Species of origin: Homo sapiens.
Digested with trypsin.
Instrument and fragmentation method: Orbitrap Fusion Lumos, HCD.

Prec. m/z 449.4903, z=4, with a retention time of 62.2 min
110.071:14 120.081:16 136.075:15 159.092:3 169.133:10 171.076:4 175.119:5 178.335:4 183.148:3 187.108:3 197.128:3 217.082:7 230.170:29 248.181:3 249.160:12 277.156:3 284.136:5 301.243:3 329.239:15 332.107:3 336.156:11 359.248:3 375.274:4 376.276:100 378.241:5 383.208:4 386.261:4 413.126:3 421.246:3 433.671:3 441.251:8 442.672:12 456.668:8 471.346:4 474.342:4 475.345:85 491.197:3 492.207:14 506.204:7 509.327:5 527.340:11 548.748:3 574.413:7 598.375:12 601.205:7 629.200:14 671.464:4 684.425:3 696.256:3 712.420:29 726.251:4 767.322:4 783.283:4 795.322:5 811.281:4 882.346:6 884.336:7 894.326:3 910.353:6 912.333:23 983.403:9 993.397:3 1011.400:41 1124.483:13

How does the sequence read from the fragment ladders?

In neutral form, the 4+ precursor at m/z 449.4903 has a mass of 1793.932 Da.

y series, read from the C-terminus, beginning at water plus a proton (19.018):
y1 376.276: +357.258 = K(+229.16)
y2 475.345: +99.069 = V
y3 574.413: +99.068 = V
y4 671.464: +97.051 = P
From the final y ion to the whole peptide (MH+): 1123.48 = a gap (residues unknown)

b series from the N-terminal end, starting value H+ (1.007):
b2 217.082: +216.075 = a gap that may be D + T, or E + S (this step gives no order)
b3 332.107: +115.025 = D
b5 629.200: +297.093 = a gap that may be C(+57.02) + H (this step gives no order)
b6 726.251: +97.051 = P
b7 912.333: +186.082 = W
b8 1011.400: +99.067 = V
b9 1124.483: +113.083 = L/I

Combined: [216.075]D[297.093]PWVLPVVK[TMT6plex]. These steps give only the mass of each gap. I and L are not distinguished.

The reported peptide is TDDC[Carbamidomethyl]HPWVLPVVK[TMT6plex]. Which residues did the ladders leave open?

216.075 Da is TD, whose residues add up to 216.075.
297.093 Da is C[Carbamidomethyl]H, whose residues add up to 297.090.
The whole peptide comes to 1793.934 Da, against 1793.932 measured.

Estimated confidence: 99%
Interpreted peaks: immonium H 110.07 | immonium W 159.09 | internal PV-CO 169.13 | internal PV 197.13 | b2 217.08 | cleaved tag 230.17 | b3 332.11 | y1-NH3 359.25 | y1 376.28 | internal PWV 383.21 | internal DC[Carbamidomethyl]H 413.13 | b7++ 456.67 | y2 475.35 | b8++ 506.20 | y3 574.41 | a5 601.21 | b5 629.20 | y4 671.46 | b6 726.25 | a7 884.34 | b7-H2O 894.33 | b7 912.33 | a8 983.40 | b8-H2O 993.40 | b8 1011.40 | b9 1124.48